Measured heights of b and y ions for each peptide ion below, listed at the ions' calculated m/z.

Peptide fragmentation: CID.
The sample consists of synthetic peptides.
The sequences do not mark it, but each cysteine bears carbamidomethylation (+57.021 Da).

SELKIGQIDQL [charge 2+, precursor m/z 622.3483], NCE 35
* 217.082  32% (b(2))
* 260.160  16% (y(2))
* 286.176  1% (b(5)++)
* 330.166  30% (b(3))
* 375.187  38% (y(3))
* 378.716  1% (b(7)++)
* 435.258  2% (b(8)++)
* 458.261  30% (b(4))
* 488.271  31% (y(4))
* 492.772  16% (b(9)++)
* 514.311  55% (y(9)++)
* 556.801  73% (b(10)++)
* 571.345  55% (b(5))
* 578.832  3% (y(10)++)
* 616.330  1% (y(5))
* 628.366  15% (b(6))
* 673.352  37% (y(6))
* 756.425  60% (b(7))
* 786.436  82% (y(7))
* 869.509  100% (b(8))
* 914.531  42% (y(8))
* 984.536  58% (b(9))
* 1027.615  36% (y(9))
* 1112.595  10% (b(10))
* 1156.657  1% (y(10))

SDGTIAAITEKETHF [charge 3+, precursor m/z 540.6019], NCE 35
* 166.086  1% (y(1))
* 203.066  9% (b(2))
* 260.088  2% (b(3))
* 267.121  1% (y(4)++)
* 303.145  1% (y(2))
* 331.169  1% (y(5)++)
* 361.135  5% (b(4))
* 395.690  1% (y(6)++)
* 404.193  2% (y(3))
* 446.214  4% (y(7)++)
* 474.219  5% (b(5))
* 502.756  5% (y(8)++)
* 533.235  1% (y(4))
* 538.275  1% (y(9)++)
* 573.793  37% (y(10)++)
* 608.806  1% (b(12)++)
* 616.294  1% (b(7))
* 630.335  74% (y(11)++)
* 659.330  1% (b(13)++)
* 661.330  1% (y(5))
* 680.859  11% (y(12)++)
* 709.370  100% (y(13)++)
* 727.860  1% (b(14)++)
* 729.378  1% (b(8))
* 766.883  3% (y(14)++)
* 790.373  1% (y(6))
* 830.425  1% (b(9))
* 891.421  1% (y(7))
* 1004.505  1% (y(8))
* 1087.563  1% (b(11))
* 1146.579  1% (y(10))

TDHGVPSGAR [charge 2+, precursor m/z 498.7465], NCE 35
* 175.119  2% (y(1))
* 217.082  1% (b(2))
* 244.135  1% (y(5)++)
* 246.156  1% (y(2))
* 293.669  1% (y(6)++)
* 303.178  1% (y(3))
* 304.145  1% (b(6)++)
* 354.141  11% (b(3))
* 390.210  1% (y(4))
* 390.709  100% (y(8)++)
* 411.162  10% (b(4))
* 448.223  4% (y(9)++)
* 487.262  77% (y(5))
* 510.231  33% (b(5))
* 586.331  8% (y(6))
* 643.352  35% (y(7))
* 694.315  1% (b(7))
* 751.337  1% (b(8))
* 780.411  1% (y(8))
* 822.374  2% (b(9))

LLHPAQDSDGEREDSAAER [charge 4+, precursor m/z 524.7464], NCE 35
* 175.119  3% (y(1))
* 188.103  2% (y(3)++)
* 223.622  3% (y(4)++)
* 227.175  5% (b(2))
* 266.666  7% (b(5)++)
* 267.138  7% (y(5)++)
* 304.162  9% (y(2))
* 324.651  1% (y(6)++)
* 330.695  35% (b(6)++)
* 354.832  1% (y(9)+++)
* 364.234  28% (b(3))
* 373.839  4% (y(10)+++)
* 375.199  43% (y(3))
* 388.208  58% (b(7)++)
* 389.172  10% (y(7)++)
* 412.181  10% (y(11)+++)
* 431.725  51% (b(8)++)
* 440.549  1% (b(12)+++)
* 446.236  13% (y(4))
* 461.287  1% (b(4))
* 467.223  13% (y(8)++)
* 483.564  1% (b(13)+++)
* 489.238  66% (b(9)++)
* 517.749  7% (b(10)++)
* 531.744  3% (y(9)++)
* 532.324  16% (b(5))
* 533.268  21% (y(5))
* 560.255  50% (y(10)++)
* 578.250  27% (y(16)+++)
* 582.270  3% (b(11)++)
* 598.275  3% (b(17)+++)
* 617.768  64% (y(11)++)
* 648.295  1% (y(6))
* 660.321  12% (b(12)++)
* 660.383  12% (b(6))
* 661.284  84% (y(12)++)
* 661.631  84% (y(18)+++)
* 718.798  100% (y(13)++)
* 775.410  14% (b(7))
* 777.337  3% (y(7))
* 782.355  6% (b(14)++)
* 782.827  6% (y(14)++)
* 818.346  13% (y(15)++)
* 861.390  5% (b(16)++)
* 862.442  6% (b(8))
* 866.872  1% (y(16)++)
* 933.438  1% (y(8))
* 935.402  1% (y(17)++)
* 961.430  1% (b(18)++)
* 977.469  1% (b(9))
* 1034.490  1% (b(10))
* 1062.481  1% (y(9))

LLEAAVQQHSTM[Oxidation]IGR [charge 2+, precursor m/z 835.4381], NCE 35
* 345.224  2% (y(3))
* 356.218  2% (b(3))
* 409.203  1% (y(7)++)
* 427.255  2% (b(4))
* 473.232  1% (y(8)++)
* 492.260  1% (y(4))
* 498.292  5% (b(5))
* 537.261  1% (y(9)++)
* 539.288  2% (b(10)++)
* 586.796  4% (y(10)++)
* 593.308  4% (y(5))
* 597.361  3% (b(6))
* 622.314  2% (y(11)++)
* 657.833  8% (y(12)++)
* 663.330  1% (b(12)++)
* 680.340  10% (y(6))
* 722.354  5% (y(13)++)
* 725.419  3% (b(7))
* 748.382  2% (b(14)++)
* 778.896  4% (y(14)++)
* 817.398  100% (y(7))
* 853.478  3% (b(8))
* 945.457  12% (y(8))
* 990.537  5% (b(9))
* 1073.516  14% (y(9))
* 1077.569  5% (b(10))
* 1172.584  9% (y(10))
* 1178.616  3% (b(11))
* 1243.621  3% (y(11))
* 1314.658  2% (y(12))
* 1325.652  3% (b(12))
* 1438.736  3% (b(13))
* 1443.701  1% (y(13))
* 1495.757  3% (b(14))

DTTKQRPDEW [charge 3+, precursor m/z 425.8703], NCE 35
* 205.097  36% (y(1))
* 217.082  9% (b(2))
* 223.616  1% (b(4)++)
* 287.645  1% (b(5)++)
* 318.130  1% (b(3))
* 334.140  2% (y(2))
* 351.664  1% (y(5)++)
* 365.696  8% (b(6)++)
* 414.222  100% (b(7)++)
* 446.225  1% (b(4))
* 479.741  4% (y(7)++)
* 546.219  8% (y(4))
* 574.283  18% (b(5))
* 580.788  4% (y(9)++)
* 702.321  1% (y(5))
* 730.384  1% (b(6))
* 827.437  1% (b(7))
* 830.379  1% (y(6))
* 942.464  1% (b(8))
* 958.474  1% (y(7))
* 1059.522  1% (y(8))
* 1071.506  1% (b(9))

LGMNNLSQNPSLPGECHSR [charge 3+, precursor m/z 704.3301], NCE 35
* 200.109  1% (y(3)++)
* 262.151  2% (y(2))
* 280.124  2% (y(4)++)
* 302.153  1% (b(3))
* 344.645  1% (y(5)++)
* 373.156  2% (y(6)++)
* 399.210  2% (y(3))
* 416.196  3% (b(4))
* 421.682  63% (y(7)++)
* 478.224  10% (y(8)++)
* 521.740  2% (y(9)++)
* 530.239  4% (b(5))
* 559.241  4% (y(4))
* 570.267  36% (y(10)++)
* 627.288  27% (y(11)++)
* 643.323  13% (b(6))
* 688.283  5% (y(5))
* 691.318  9% (y(12)++)
* 730.355  2% (b(7))
* 734.833  59% (y(13)++)
* 745.305  8% (y(6))
* 791.376  21% (y(14)++)
* 842.357  100% (y(7))
* 848.397  14% (y(15)++)
* 858.414  4% (b(8))
* 905.418  20% (y(16)++)
* 925.420  2% (b(17)++)
* 955.441  15% (y(8))
* 970.939  5% (y(17)++)
* 972.457  11% (b(9))
* 999.449  9% (y(18)++)
* 1042.474  2% (y(9))
* 1069.510  1% (b(10))
* 1139.526  13% (y(10))
* 1156.542  5% (b(11))
* 1253.569  4% (y(11))
* 1269.626  8% (b(12))
* 1366.678  1% (b(13))
* 1423.700  1% (b(14))
* 1552.742  1% (b(15))